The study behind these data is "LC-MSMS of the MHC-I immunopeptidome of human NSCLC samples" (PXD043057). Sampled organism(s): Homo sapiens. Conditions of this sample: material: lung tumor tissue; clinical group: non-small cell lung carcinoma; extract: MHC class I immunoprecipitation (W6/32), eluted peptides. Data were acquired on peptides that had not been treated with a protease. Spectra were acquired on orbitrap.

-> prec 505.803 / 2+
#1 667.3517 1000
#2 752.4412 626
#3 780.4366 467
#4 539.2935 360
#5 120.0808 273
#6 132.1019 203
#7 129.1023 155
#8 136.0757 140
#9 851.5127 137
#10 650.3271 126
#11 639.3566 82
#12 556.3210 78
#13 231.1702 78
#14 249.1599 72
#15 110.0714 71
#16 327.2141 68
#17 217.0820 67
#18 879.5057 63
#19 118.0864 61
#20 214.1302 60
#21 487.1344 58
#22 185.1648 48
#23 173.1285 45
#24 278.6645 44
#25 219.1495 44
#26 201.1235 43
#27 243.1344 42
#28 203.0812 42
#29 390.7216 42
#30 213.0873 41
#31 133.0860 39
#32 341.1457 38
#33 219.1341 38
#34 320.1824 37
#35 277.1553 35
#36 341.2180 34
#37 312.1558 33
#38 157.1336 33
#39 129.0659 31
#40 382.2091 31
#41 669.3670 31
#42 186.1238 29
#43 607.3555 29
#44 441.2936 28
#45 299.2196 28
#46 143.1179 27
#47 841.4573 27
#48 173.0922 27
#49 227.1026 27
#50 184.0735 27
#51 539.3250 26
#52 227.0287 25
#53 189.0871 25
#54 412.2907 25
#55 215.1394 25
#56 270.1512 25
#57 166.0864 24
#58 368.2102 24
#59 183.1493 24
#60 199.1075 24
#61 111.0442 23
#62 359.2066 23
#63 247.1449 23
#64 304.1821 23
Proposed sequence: GRIPDQLVI
Reliability: very high
Mods: none
Formula: C45H79N13O13
Theoretical neutral mass: 1009.5920 Da
Explained intensity: 63%
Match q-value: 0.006
Source protein: Transmembrane emp24 domain-containing protein 10 (TMED10, P49755)
Protein positions: 115-123
Protein's organism: Homo sapiens
Observed mass: 1009.591 Da
Residues whose order the peaks leave open: G1-R2, P4-D5
Peak annotations: 132.1019 [y1]; 231.1702 [y2]; 214.1302 [b2]; 327.2141 [b3]; 539.2935 [b5]; 270.1512 [b5^2]; 667.3517 [b6]; 780.4366 [b7]; 390.7216 [b7^2]; 879.5057 [b8]; 650.3271 [b6-NH3]; 382.2091 [b7-NH3^2]; 299.2196 [a3]; 639.3566 [a6]; 752.4412 [a7]; 851.5127 [a8]; 213.0873 [int PD]; 341.1457 [int PDQ]; 341.2180 [int QLV]